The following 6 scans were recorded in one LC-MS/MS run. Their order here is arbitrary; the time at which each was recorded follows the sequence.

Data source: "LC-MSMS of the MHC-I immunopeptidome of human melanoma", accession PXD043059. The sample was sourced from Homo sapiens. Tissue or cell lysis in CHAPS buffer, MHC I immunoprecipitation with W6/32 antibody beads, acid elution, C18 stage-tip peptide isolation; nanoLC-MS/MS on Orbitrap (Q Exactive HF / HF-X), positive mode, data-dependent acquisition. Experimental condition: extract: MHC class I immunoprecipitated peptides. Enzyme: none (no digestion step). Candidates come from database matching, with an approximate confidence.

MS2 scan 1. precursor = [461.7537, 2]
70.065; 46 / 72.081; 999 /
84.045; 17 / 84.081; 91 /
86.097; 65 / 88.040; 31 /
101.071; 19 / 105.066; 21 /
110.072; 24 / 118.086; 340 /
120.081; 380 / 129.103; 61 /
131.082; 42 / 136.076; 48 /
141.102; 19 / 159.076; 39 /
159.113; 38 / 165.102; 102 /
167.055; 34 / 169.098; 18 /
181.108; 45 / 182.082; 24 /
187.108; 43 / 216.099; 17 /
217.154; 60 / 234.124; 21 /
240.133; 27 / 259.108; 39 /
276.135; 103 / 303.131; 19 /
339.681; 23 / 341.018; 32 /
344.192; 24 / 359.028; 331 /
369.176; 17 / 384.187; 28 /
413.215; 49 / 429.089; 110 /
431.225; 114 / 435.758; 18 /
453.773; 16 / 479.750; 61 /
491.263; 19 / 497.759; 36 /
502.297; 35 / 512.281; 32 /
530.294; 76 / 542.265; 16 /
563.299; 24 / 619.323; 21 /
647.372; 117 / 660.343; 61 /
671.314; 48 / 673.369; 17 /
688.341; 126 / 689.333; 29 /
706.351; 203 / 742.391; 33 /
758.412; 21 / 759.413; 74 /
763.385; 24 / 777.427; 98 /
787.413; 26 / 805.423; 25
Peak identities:
imm. V 72.081
imm. Q-NH3 84.045
imm. K-NH3 84.081
imm. Q 101.071
y1+ 118.086
imm. F 120.081
internal-AS-CO 131.082
internal-AS 159.076
internal-SV-CO 159.113
internal-SV-H2O 169.098
internal-SV 187.108
internal-SGA 216.099
y2+ 217.154
b2-NH3+ 259.108
b2+ 276.135
internal-SGAS 303.131
internal-QKS 344.192
b4+ 491.263
b6+ 619.323
y7+ 647.372
b7-H2O+ 688.341
b7-NH3+ 689.333
b7+ 706.351
y8-NH3+ 758.412
a8+ 777.427
b8-H2O+ 787.413
b8+ 805.423
Best hit: FQKSGASVV
Confidence: high
tR = 40.0 min

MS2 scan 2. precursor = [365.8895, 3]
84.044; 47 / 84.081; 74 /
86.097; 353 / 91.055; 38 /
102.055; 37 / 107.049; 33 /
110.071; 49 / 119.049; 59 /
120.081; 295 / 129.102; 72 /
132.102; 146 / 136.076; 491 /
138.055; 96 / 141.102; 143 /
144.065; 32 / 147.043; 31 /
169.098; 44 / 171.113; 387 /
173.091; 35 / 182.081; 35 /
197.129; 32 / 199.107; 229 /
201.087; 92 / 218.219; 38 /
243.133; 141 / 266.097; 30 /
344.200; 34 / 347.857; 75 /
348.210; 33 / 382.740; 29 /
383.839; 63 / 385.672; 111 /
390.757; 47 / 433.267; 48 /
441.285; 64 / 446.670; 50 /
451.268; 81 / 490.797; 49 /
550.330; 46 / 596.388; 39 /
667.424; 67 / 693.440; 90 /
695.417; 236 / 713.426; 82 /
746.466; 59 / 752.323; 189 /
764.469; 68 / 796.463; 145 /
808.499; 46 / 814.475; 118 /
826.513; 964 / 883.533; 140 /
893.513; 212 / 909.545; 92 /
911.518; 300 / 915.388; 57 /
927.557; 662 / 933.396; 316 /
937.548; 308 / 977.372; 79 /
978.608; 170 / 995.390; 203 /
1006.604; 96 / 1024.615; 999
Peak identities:
imm. E-H2O 84.044
imm. K-NH3 84.081
imm. L/I 86.097
imm. E 102.055
y1+ 132.102
a2+ 141.102
b2+ 169.098
internal-PT-CO 171.113
internal-AE-CO 173.091
internal-PT 199.107
internal-AE 201.087
y2-H2O+ 243.133
b7++ 382.740
internal-PTPRIK 693.440
internal-PRIKAE 695.417
b7-H2O+ 746.466
b7+ 764.469
y7-H2O+ 808.499
y7+ 826.513
y8-H2O+ 909.545
y8+ 927.557
y9-H2O+ 1006.604
y9+ 1024.615
Best hit: APTPRIKAEL
Confidence: high
tR = 53.2 min

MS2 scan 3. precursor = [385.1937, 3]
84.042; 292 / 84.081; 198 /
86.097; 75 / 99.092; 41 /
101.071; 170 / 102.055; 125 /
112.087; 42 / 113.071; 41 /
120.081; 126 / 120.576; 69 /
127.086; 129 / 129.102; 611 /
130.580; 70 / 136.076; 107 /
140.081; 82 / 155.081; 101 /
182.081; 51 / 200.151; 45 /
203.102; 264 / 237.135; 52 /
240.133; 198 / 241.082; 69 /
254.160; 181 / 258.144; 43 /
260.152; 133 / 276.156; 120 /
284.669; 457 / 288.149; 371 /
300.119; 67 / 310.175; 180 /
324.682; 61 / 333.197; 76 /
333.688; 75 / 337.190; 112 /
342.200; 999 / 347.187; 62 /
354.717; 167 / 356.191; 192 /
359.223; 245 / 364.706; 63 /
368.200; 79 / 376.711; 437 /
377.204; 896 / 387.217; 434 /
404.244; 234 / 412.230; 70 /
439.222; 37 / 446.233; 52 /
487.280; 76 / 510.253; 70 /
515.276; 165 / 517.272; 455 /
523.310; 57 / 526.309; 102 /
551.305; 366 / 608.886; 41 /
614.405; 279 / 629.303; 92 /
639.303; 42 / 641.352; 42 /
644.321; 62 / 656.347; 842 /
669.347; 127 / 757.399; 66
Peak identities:
imm. K-NH3 84.081
imm. Q 101.071
imm. E 102.055
imm. R-NH3 112.087
imm. Y 136.076
y1+ 182.081
b4++ 258.144
a2+ 260.152
b2+ 288.149
y2+ 310.175
a3+ 359.223
b3+ 387.217
y3+ 439.222
a4+ 487.280
y4+ 510.253
b4+ 515.276
y5+ 639.303
b5+ 644.321
Best hit: RMVQEAEKY
Confidence: high
tR = 33.0 min

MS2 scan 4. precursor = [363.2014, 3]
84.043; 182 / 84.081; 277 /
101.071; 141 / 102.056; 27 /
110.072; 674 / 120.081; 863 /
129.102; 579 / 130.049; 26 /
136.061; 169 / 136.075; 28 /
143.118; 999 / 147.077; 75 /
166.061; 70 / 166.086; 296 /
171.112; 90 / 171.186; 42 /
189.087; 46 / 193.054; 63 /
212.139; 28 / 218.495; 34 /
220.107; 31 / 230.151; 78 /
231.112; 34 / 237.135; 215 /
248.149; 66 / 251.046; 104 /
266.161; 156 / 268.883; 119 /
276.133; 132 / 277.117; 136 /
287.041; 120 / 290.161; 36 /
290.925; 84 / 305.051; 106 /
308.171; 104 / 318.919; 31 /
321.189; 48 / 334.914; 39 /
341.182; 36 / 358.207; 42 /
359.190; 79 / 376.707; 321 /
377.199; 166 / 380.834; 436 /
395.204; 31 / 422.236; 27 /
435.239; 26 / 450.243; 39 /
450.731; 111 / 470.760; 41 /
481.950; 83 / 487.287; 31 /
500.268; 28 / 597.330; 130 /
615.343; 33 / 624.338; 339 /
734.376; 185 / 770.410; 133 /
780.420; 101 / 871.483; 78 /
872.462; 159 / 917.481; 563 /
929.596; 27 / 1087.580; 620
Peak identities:
imm. E-H2O 84.043
imm. K-NH3 84.081
imm. Q 101.071
imm. E 102.056
imm. H 110.072
imm. F 120.081
a2+ 143.118
y1+ 166.086
b2+ 171.112
y2-H2O+ 276.133
y2-NH3+ 277.117
b3-H2O+ 290.161
b3+ 308.171
internal-KET-H2O 341.182
internal-TKQ 358.207
internal-KET 359.190
internal-HKE 395.204
y3+ 422.236
y7-H2O++ 450.243
y7-NH3++ 450.731
internal-KETK 487.287
y8-NH3++ 500.268
y6+ 780.420
y7+ 917.481
prec+ 1087.580
Best hit: AVHKETKQF
Confidence: high
tR = 17.9 min

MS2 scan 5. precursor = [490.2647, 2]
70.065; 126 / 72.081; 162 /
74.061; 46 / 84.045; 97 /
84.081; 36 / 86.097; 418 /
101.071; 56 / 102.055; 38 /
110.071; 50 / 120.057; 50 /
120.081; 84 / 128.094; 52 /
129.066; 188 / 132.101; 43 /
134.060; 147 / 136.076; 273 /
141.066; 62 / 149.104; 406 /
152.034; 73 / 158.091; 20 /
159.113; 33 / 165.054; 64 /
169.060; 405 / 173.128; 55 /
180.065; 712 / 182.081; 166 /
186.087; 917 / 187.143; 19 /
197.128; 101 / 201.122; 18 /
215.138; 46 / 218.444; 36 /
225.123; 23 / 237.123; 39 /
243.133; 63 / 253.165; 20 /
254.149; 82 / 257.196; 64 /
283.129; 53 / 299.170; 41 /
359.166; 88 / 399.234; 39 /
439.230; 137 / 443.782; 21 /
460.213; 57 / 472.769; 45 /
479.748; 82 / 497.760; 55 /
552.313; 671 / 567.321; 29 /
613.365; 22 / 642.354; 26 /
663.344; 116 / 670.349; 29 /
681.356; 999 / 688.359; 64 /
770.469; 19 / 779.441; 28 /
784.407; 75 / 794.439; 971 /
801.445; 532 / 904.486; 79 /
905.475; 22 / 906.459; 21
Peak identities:
imm. T 74.061
imm. E-H2O 84.045
imm. L/I 86.097
imm. Q 101.071
imm. E 102.055
imm. Y 136.076
a2+ 158.091
b2-NH3+ 169.060
y1+ 182.081
b2+ 186.087
internal-IE-CO 215.138
internal-IE-H2O 225.123
internal-IE 243.133
y2+ 283.129
b3+ 299.170
internal-ELR 399.234
y3+ 439.230
y4+ 552.313
y5-H2O+ 663.344
y5+ 681.356
y6+ 794.439
y7-H2O+ 904.486
y7-NH3+ 905.475
Best hit: GQIELRTY
Confidence: high
tR = 57.3 min

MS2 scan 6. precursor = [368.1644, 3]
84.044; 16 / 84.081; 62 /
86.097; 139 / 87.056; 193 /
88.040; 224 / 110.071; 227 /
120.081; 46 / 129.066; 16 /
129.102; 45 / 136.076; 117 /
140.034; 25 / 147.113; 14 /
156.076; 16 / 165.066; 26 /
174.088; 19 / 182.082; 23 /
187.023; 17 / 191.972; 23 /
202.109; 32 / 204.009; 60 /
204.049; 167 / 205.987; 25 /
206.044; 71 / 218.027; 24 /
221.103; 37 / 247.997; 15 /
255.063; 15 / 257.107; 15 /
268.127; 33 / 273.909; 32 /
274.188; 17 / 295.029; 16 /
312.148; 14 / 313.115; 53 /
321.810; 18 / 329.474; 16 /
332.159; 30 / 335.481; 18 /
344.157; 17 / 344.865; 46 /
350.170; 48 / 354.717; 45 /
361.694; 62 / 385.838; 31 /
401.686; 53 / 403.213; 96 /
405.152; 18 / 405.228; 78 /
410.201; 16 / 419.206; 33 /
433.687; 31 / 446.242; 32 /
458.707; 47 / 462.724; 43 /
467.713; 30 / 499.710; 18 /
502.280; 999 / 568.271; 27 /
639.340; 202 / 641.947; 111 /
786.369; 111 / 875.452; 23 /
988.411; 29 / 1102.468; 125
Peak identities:
a1+ 87.056
imm. D 88.040
imm. H 110.071
a2+ 174.088
y2+ 274.188
y3+ 405.228
y4+ 502.280
y5+ 639.340
y6+ 786.369
Best hit: NSDM(ox)HPMRV
Confidence: high
tR = 29.2 min